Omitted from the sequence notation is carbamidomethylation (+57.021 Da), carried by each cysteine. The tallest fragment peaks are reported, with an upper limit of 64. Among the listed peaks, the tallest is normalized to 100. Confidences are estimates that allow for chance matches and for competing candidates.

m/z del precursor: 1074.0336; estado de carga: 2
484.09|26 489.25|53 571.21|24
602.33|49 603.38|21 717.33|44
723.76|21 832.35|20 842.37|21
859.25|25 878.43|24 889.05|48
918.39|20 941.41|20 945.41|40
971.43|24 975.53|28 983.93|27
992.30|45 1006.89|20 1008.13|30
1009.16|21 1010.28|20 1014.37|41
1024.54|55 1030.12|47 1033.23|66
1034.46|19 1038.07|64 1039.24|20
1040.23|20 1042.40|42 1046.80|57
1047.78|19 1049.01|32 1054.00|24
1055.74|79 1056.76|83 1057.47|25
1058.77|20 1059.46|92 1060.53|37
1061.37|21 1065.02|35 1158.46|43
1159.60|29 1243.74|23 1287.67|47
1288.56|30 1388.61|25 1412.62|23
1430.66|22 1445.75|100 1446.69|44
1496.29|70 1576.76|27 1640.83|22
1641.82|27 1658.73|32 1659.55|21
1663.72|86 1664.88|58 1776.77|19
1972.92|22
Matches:
- EAAVISMGTEVNDLDLSNIR - 99%
Mods: none
Chemical formula: C89H151N25O34S
Theoretical neutral mass: 2146.0576 Da
Error: -2.3 ppm
Share of listed intensity explained: 53%
Bond coverage: 13 of 19
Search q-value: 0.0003
Observed mass: 2146.053 Da
Fragment ions:
mz,ion
489.25,y4
602.33,y5
717.33,y6
945.41,y8
1059.46,y9
1158.46,y10
1287.67,y11
1388.61,y12
1445.75,y13
723.76,y13^2
1576.76,y14
1663.72,y15
1776.77,y16
889.05,y16^2
484.09,b5
571.21,b6
1430.66,b14
1658.73,b16
1972.92,b19
842.37,b9-H2O
971.43,b10-H2O
1412.62,b14-H2O
1640.83,b16-H2O
1641.82,b16-NH3
832.35,a9 or y15^2
1065.02,precursor-H2O^2
603.38,y5 isotope
1060.53,y9 isotope
1159.60,y10 isotope
1288.56,y11 isotope
1446.69,y13 isotope
1659.55,b16 isotope
1664.88,y15 isotope

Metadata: Digested with trypsin. The technique used to fragment the peptides was CID. Fragment masses are of low resolution, good to about 0.5 m/z.